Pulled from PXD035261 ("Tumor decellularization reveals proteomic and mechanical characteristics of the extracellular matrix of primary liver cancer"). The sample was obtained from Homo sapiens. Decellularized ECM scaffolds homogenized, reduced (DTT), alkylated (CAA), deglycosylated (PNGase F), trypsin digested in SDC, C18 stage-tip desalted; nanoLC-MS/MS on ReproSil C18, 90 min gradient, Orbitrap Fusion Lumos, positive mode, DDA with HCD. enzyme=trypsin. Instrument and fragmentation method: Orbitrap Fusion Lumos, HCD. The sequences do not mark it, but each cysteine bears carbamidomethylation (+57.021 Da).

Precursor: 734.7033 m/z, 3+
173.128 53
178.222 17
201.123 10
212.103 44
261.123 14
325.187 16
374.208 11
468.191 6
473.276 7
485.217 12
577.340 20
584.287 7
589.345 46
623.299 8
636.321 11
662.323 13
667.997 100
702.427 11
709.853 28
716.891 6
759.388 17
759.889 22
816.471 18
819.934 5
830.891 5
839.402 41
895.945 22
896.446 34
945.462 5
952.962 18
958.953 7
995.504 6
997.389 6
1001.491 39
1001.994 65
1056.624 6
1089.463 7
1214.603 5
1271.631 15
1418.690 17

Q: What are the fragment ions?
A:
ion	m/z
a2	173.128
b2	201.123
internal PN	212.103
internal LPN	325.187
internal PNIC	485.217
internal PNICV	584.287
y5	589.345
y11 2+	636.321
y17 3+	667.997
y6	702.427
y12 2+	709.853
y13 2+	759.388
y13 2+ M+1	759.889
y7	816.471
y14-NH3 2+	830.891
y14 2+	839.402
y15 2+	895.945
y15 2+ M+1	896.446
y16 2+	952.962
y17 2+	1001.491
y17 2+ M+1	1001.994
y10	1214.603
y11	1271.631
y12	1418.690

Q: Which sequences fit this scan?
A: SLPNICVFGTCHNLPGLFR (0.99)